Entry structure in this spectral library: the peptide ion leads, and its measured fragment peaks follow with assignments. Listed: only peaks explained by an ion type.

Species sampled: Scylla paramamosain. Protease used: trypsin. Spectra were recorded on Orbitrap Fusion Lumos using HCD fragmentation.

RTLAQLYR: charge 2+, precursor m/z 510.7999
101.071(114) (Q immonium)
112.087(199) (R-NH3 immonium)
136.076(850) (Y immonium)
157.108(100) (y1-H2O)
158.092(234) (y1-NH3)
175.119(999) (y1)
313.187(104) (internal-LAQ)
321.155(231) (y2-NH3)
338.182(199) (y2)
442.277(176) (b4)
501.795(120) (prec-H2O^2+)
502.287(646) (prec-NH3^2+)
542.340(99) (a5)
553.308(185) (b5-NH3)
570.335(469) (b5)
650.362(227) (y5)
655.424(449) (a6)
666.391(118) (b6-NH3)
683.418(320) (b6)
763.444(375) (y6)
818.487(318) (a7)
846.483(179) (b7)
864.492(528) (y7)
P(correct): 0.99

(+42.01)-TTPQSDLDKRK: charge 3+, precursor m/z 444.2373
101.071(179) (Q immonium)
112.087(138) (R-NH3 immonium)
116.071(126) (a1)
129.102(999) (y1-H2O)
130.086(106) (y1-NH3)
147.113(128) (y1)
227.103(139) (b2-H2O)
285.204(66) (y2-H2O)
286.188(103) (y2-NH3)
303.214(670) (y2)
330.214(64) (y5^2+)
414.282(73) (y3-NH3)
428.177(61) (internal-PQSD)
431.309(734) (y3)
486.759(77) (y8-NH3^2+)
529.309(66) (y4-NH3)
546.336(222) (y4)
659.420(134) (y5)
774.448(74) (y6)
861.485(203) (y7)
989.537(109) (y8)
P(correct): 0.99

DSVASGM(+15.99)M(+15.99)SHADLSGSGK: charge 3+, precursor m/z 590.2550
110.071(999) (H immonium)
129.102(811) (y1-H2O)
130.086(315) (y1-NH3)
143.118(135) (internal-VA-CO)
145.061(128) (internal-SG)
147.113(353) (y1)
171.113(121) (internal-VA)
175.071(559) (a2)
185.056(253) (b2-H2O)
186.124(234) (y2-H2O)
187.108(99) (y2-NH3)
198.087(179) (internal-ASG-H2O)
203.066(499) (b2)
204.134(587) (y2)
207.088(105) (internal-SH-H2O)
209.104(140) (internal-HA)
216.098(91) (internal-ASG)
225.099(151) (internal-SH)
284.125(646) (b3-H2O)
291.167(322) (y3)
302.135(165) (b3)
324.130(99) (internal-HAD)
348.188(384) (y4)
435.220(414) (y5)
436.218(182) (y9^2+)
479.733(124) (y10^2+)
548.304(307) (y6)
663.331(317) (y7)
734.369(467) (y8)
871.428(383) (y9)
958.459(273) (y10)
1041.496(130) (y11-CH4SO)
P(correct): 0.99